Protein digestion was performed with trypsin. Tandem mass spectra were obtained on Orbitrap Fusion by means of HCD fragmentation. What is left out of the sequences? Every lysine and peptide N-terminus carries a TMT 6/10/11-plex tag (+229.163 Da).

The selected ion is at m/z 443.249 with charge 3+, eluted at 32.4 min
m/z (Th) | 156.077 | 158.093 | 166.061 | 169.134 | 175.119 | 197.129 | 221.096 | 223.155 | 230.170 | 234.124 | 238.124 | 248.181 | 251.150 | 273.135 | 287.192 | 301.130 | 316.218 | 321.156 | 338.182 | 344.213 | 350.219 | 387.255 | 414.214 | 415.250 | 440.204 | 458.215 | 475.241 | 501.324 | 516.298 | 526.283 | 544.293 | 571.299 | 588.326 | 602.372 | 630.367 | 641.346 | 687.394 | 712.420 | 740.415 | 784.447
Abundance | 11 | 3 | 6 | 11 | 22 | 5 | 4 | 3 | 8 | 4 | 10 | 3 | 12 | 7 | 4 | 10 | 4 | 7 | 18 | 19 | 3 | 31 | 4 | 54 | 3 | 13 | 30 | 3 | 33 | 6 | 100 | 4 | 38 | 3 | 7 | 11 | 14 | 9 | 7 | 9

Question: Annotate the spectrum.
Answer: y1 +R at 175.119; y2 +Y at 338.182; y3 +H at 475.241; y3^2 at 238.124; y4 +I at 588.326; y5 +V at 687.394; y6 +P at 784.447; b1 +G at 287.192; b2 +G at 344.213; b3 +A at 415.250; b4 +E at 544.293; b5 +P at 641.346; b6 +V at 740.415; y1-NH3 at 158.093; y2-NH3 at 321.156; y3-NH3 at 458.215; y4-NH3 at 571.299; b4-H2O at 526.283; a2 at 316.218; a3 at 387.255; a4 at 516.298; a6 at 712.420; internal PV-CO at 169.134; internal PV at 197.129; internal IH-CO at 223.155; internal IH at 251.150; internal HY-CO at 273.135; internal HY at 301.130; internal VIH at 350.219; internal IHY at 414.214; intact tag at 230.170

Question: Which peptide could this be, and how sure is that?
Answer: GGAEPVIHYR (99%)

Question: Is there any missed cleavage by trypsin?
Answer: No missed cleavages.